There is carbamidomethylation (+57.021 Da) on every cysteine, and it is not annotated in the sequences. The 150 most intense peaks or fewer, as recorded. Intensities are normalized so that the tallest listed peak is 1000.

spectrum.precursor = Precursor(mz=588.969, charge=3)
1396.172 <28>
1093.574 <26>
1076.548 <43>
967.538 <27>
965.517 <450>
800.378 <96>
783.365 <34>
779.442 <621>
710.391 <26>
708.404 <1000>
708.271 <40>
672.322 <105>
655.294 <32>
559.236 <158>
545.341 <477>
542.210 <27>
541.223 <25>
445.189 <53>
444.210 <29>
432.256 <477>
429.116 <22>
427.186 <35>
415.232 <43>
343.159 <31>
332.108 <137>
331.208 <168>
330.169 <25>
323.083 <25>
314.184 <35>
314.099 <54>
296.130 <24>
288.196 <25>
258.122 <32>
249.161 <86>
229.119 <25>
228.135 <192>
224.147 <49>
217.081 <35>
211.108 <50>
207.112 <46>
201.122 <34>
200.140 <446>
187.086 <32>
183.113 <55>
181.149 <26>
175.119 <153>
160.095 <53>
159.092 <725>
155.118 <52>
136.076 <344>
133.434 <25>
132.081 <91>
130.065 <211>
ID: NLDTDLQWAYLTGVR
Reliability: high, 99%
Elemental formula: C79H121N21O25
Monoisotopic mass: 1763.8842 Da
Taxon: Verticillium dahliae
Specificity: one end was not made by the enzyme
Stretches of unproven order: N1-L2, G13-V14
Annotated peaks:
136.08 imm. Y
159.09 imm. W
160.10 imm. W isotope
175.12 y1
200.14 a2
201.12 int(LD-CO)
211.11 b2-NH3
217.08 int(DT)
228.14 b2
229.12 int(LD)
258.12 int(WA)
314.10 int(DTD-H2O)
314.18 y3-NH3
331.21 y3
332.11 int(DTD)
343.16 b3
415.23 y4-NH3
427.19 b4-NH3
432.26 y4
444.21 b4
541.22 b5-H2O
542.21 b5-NH3
545.34 y5
559.24 b5
655.29 b6-NH3
672.32 b6
708.40 y6
779.44 y7
800.38 b7
965.52 y8
1076.55 y9-NH3
1093.57 y9

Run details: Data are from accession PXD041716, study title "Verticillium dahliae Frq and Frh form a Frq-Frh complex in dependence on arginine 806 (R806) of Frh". Sample organism: Verticillium dahliae JR2. Sample details: strain: JR2; material: mycelium; medium: simulated xylem medium; time: 2 days; extract: GFP pull-down eluate. The protein sample was treated with trypsin for digestion. The instrument was Q Exactive HF. Processing: isotope clusters collapsed and converted to charge 1; other peaks left as measured.